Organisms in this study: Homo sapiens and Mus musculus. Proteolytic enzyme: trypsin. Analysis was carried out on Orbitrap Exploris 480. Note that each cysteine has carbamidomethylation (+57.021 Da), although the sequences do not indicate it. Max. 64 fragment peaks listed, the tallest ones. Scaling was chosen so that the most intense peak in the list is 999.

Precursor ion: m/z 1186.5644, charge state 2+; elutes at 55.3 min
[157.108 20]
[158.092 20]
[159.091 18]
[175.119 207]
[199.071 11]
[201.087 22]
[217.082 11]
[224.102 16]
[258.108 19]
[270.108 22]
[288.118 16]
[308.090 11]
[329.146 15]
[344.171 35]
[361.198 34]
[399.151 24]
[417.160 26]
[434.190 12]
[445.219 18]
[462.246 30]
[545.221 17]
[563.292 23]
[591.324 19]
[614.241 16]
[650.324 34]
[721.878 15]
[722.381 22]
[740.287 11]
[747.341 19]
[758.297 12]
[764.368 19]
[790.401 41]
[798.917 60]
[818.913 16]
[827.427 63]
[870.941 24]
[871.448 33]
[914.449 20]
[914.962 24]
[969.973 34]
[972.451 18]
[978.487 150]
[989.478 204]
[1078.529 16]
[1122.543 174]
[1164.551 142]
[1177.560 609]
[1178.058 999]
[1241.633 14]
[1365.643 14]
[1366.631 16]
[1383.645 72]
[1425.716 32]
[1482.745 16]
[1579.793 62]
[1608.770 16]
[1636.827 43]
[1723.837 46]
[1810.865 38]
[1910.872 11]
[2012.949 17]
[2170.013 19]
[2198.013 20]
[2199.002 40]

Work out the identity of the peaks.
y1 = 175.119, y2 = 361.198, y3 = 462.246, y4 = 563.292, y5 = 650.324, y6 = 764.368, y8 = 989.478, y12^2+ = 721.878, y14^2+ = 798.917, y15^2+ = 827.427, y16^2+ = 870.941, y17^2+ = 914.449, y18^2+ = 978.487, y20^2+ = 1078.529, b2 = 217.082, b3 = 288.118, b4 = 417.160, b5 = 545.221, b14 = 1383.645, b16 = 1608.770, b19 = 1910.872, b21 = 2198.013, y1-H2O = 157.108, y1-NH3 = 158.092, y2-NH3 = 344.171, y3-NH3 = 445.219, y6-NH3 = 747.341, y8-NH3 = 972.451, y10-NH3 = 1241.633, y12-NH3 = 1425.716, y13-NH3 = 1482.745, y14-NH3 = 1579.793, y14-NH3^2+ = 790.401, y15-NH3 = 1636.827, y15-NH3^2+ = 818.913, y16-NH3 = 1723.837, y17-NH3 = 1810.865, y18-NH3^2+ = 969.973, b2-H2O = 199.071, b3-H2O = 270.108, b4-H2O = 399.151, b6-H2O = 614.241, b8-H2O = 758.297, b14-H2O = 1365.643, b14-NH3 = 1366.631, a21 = 2170.013, prec-H2O^2+ = 1177.560, prec-NH3^2+ = 1178.058, internal AE = 201.087, internal EQ = 258.108, internal AEQ = 329.146, imm. W = 159.091, y12^2+ isotope = 722.381, y16^2+ isotope = 871.448, b21 isotope = 2199.002

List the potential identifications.
ESAEQSSGPGPSLRPQNSTTWR - 99%

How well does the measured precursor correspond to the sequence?
The error is -0.4 ppm, given a calculated m/z of 1186.5649.

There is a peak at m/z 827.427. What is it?
m/z 827.427 is y15^2+: the last 15 residues (GPGPSLRPQNSTTWR), charge 2+.

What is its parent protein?
Protein PRRC2A (PRRC2A, P48634, Homo sapiens), residues 187 to 208 (other genes whose proteins hold it: 1).

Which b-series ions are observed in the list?
b2, b3, b4, b5, b14, b16, b19 and b21.